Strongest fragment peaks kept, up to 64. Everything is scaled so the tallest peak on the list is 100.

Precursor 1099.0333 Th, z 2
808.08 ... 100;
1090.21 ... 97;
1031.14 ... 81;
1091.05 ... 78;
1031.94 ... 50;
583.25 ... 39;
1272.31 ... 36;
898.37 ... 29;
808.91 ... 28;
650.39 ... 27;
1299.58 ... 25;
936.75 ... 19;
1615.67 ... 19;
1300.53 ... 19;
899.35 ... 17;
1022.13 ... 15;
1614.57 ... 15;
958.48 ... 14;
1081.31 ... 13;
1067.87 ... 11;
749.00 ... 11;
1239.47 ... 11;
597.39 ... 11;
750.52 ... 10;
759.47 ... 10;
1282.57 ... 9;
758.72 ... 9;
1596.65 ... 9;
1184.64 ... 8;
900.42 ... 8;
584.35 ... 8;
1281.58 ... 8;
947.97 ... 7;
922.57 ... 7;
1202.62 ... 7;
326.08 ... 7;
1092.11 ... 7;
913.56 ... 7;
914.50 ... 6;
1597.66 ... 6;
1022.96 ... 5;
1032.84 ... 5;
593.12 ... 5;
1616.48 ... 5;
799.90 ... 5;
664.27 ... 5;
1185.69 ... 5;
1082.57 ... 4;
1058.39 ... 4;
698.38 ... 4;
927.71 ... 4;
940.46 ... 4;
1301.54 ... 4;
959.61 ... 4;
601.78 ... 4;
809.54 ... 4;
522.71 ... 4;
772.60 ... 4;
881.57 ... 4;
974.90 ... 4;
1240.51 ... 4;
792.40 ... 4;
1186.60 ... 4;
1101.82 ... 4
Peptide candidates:
* R(+10)LQQQQR(+10)PEDAEDGAEGGGK(+8): 0.99
Mods: a heavy SILAC label on R1, a heavy SILAC label on R7 and a heavy SILAC label on K20
Monoisotopic mass: 2196.0514 Da
Bonds covered: 9 of 19
Organism: Homo sapiens
Precursor neutral mass: 2196.052 Da
Residues the ladder does not order: R1-Q5, P8-E9, A11-E12, G14-E16
Peak identities: [(326.08, "y4"), (583.25, "y7"), (584.35, "y7 isotope"), (650.39, "b10++"), (664.27, "b5"), (698.38, "y8"), (750.52, "b12++"), (792.40, "b6"), (808.08, "b13++"), (898.37, "y10"), (899.35, "y10 isotope"), (940.46, "b7-H2O"), (958.48, "b7"), (959.61, "b7 isotope"), (1022.13, "b19++"), (1090.21, "parent-H2O++"), (1184.64, "b9"), (1185.69, "b9 isotope"), (1239.47, "y13"), (1240.51, "y13 isotope"), (1281.58, "b10-H2O"), (1282.57, "b10-NH3"), (1299.58, "b10"), (1300.53, "b10 isotope"), (1596.65, "b13-H2O")]

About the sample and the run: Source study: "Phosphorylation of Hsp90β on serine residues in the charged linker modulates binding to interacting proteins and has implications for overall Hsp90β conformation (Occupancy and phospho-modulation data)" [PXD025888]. Sample origin: Homo sapiens. Instrument | Orbitrap Fusion. Fragments were measured at unit resolution, so match them within 0.5 m/z.